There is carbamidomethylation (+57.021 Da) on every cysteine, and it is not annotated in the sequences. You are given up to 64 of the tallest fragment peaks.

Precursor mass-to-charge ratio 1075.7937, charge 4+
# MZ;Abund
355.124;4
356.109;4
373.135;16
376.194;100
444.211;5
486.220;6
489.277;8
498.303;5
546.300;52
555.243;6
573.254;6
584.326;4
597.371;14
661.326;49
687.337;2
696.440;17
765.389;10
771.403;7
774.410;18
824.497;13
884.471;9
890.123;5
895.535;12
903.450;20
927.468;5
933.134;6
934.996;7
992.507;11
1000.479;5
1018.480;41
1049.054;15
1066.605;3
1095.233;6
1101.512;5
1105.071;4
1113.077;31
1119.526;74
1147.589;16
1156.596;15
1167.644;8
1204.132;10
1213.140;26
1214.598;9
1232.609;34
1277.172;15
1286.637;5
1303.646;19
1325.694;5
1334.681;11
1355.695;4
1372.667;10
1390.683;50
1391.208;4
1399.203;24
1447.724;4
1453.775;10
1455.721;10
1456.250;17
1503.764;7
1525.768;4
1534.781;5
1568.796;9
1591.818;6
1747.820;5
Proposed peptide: VRELVVQAGNTGTQDKATDLQSIQDEISALTDEIDGISNR
Reliability: 99%
Other contenders: none
Chemical formula: C178H299N53O70
Precursor mass error: -0.2 ppm
Intensity explained: 90%
Taxon: Bacillus subtilis
Measured neutral mass: 4299.146 Da
Stretches of unproven order: V1-L4, G9-N10, G12-Q14, K16-A17, S38-R40
Peaks accounted for: 355.124 [internal QDE-H2O]; 373.135 [internal QDE]; 376.194 [y3+]; 444.211 [internal DLQS]; 486.220 [internal IQDE]; 489.277 [y4+]; 498.303 [b4+]; 546.300 [y5+]; 584.326 [b11++]; 597.371 [b5+]; 661.326 [y6+]; 687.337 [y13-NH3++]; 696.440 [b6+]; 771.403 [b22+++]; 774.410 [y7+]; 824.497 [b7+]; 884.471 [b17++]; 890.123 [b25+++]; 895.535 [b8+]; 903.450 [y8+]; 933.134 [b26+++]; 934.996 [b18++]; 992.507 [b19++]; 1018.480 [y9+]; 1049.054 [b20++]; 1066.605 [b10+]; 1101.512 [y10-H2O+]; 1113.077 [b21++]; 1119.526 [y10+]; 1147.589 [b22-H2O++]; 1156.596 [b22++]; 1167.644 [b11+]; 1204.132 [b23-H2O++]; 1213.140 [b23++]; 1214.598 [y11-H2O+]; 1232.609 [y11+]; 1277.172 [b24++]; 1303.646 [y12+]; 1334.681 [b25++]; 1372.667 [y13-H2O+]; 1390.683 [y13+]; 1399.203 [b26++]; 1453.775 [b14+]; 1503.764 [y14+]; 1525.768 [b29-H2O++]; 1534.781 [b29++]; 1568.796 [b15+]; 1747.820 [y16+]

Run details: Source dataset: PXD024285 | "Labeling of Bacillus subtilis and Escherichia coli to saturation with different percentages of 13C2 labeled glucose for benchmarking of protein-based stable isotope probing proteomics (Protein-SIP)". Organisms in this study: Escherichia coli and Bacillus subtilis subsp. subtilis 6051-HGW. Recorded for this sample: strain: ATCC 6051; material: cells; medium: Bacillus minimal medium with glucose; treatment: glucose-2-13C labeling; dose: 0% 13C2 glucose (natural abundance). Enzymatic digestion was performed using trypsin. Instrument: Q Exactive Plus (fragmentation by HCD).